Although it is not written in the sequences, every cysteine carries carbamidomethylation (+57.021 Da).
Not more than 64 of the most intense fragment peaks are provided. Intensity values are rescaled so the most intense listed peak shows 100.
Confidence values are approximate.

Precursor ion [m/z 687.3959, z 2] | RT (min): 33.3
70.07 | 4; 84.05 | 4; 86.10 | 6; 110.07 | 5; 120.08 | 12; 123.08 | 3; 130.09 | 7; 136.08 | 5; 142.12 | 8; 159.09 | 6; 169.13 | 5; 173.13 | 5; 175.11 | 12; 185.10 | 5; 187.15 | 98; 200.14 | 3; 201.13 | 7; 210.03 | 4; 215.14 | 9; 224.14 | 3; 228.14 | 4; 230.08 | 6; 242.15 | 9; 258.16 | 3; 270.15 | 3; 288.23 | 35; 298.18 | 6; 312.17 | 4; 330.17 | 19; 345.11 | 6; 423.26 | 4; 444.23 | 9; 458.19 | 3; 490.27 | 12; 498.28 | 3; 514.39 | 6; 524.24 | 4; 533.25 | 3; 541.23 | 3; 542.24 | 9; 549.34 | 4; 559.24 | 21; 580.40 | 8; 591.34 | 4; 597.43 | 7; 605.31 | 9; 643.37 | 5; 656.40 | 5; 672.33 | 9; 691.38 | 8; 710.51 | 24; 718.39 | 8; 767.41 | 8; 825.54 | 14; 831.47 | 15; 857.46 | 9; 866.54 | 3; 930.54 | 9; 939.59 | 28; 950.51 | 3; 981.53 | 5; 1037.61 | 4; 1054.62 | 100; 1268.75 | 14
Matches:
1) TTIQVLLDPM(+15.99)VK	probable
Elemental formula: C61H108N14O19S | Monoisotopic mass: 1372.7636 Da | Intensity explained: 13% | Cleavages seen: 5 of 11 | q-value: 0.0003 | Protein's organism: Homo sapiens | Measured neutral mass: 1372.777 Da
Peak assignments:
70.07 | 4 = Imm-P; 84.05 | 4 = Imm-Q-NH3; 86.10 | 6 = Imm-L/I; 110.07 | 5 = ?; 120.08 | 12 = ?; 123.08 | 3 = ?; 130.09 | 7 = y1-NH3; 136.08 | 5 = ?; 142.12 | 8 = ?; 159.09 | 6 = ?; 169.13 | 5 = ?; 173.13 | 5 = ?; 175.11 | 12 = ?; 185.10 | 5 = ?; 187.15 | 98 = ?; 200.14 | 3 = ?; 201.13 | 7 = ?; 210.03 | 4 = ?; 215.14 | 9 = ?; 224.14 | 3 = ?; 228.14 | 4 = ?; 230.08 | 6 = ?; 242.15 | 9 = ?; 258.16 | 3 = ?; 270.15 | 3 = ?; 288.23 | 35 = ?; 298.18 | 6 = b3-H2O; 312.17 | 4 = ?; 330.17 | 19 = ?; 345.11 | 6 = ?; 423.26 | 4 = ?; 444.23 | 9 = ?; 458.19 | 3 = ?; 490.27 | 12 = y4; 498.28 | 3 = ?; 514.39 | 6 = ?; 524.24 | 4 = ?; 533.25 | 3 = ?; 541.23 | 3 = ?; 542.24 | 9 = ?; 549.34 | 4 = ?; 559.24 | 21 = ?; 580.40 | 8 = ?; 591.34 | 4 = ?; 597.43 | 7 = ?; 605.31 | 9 = y5; 643.37 | 5 = ?; 656.40 | 5 = b6; 672.33 | 9 = ?; 691.38 | 8 = ?; 710.51 | 24 = ?; 718.39 | 8 = y6; 767.41 | 8 = ?; 825.54 | 14 = ?; 831.47 | 15 = y7; 857.46 | 9 = ?; 866.54 | 3 = y8-CH4SO; 930.54 | 9 = y8; 939.59 | 28 = ?; 950.51 | 3 = ?; 981.53 | 5 = ?; 1037.61 | 4 = ?; 1054.62 | 100 = ?; 1268.75 | 14 = ?

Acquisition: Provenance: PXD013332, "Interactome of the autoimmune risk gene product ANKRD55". Source organism: Homo sapiens. The study maps protein interaction partners of ANKRD55, the product of an autoimmune risk gene. FLAG-tagged ANKRD55 isoform 001 was overexpressed in HEK293 cells and immunoprecipitated from total protein extracts and sucrose-gradient-purified nuclear extracts. The immunoprecipitates were compared with mock immunoprecipitates from untransfected cells in three independent experiments, using spectral counting. Sample conditions: strain: HEK293; material: cells; genotype: overexpression of FLAG-ANKRD55 isoform 001; extract: total protein extract, FLAG immunoprecipitate; method: nanoLC-MS/MS, LTQ Orbitrap XL, DDA CID. Peptides were produced with trypsin as the protease. Fragmented using CID.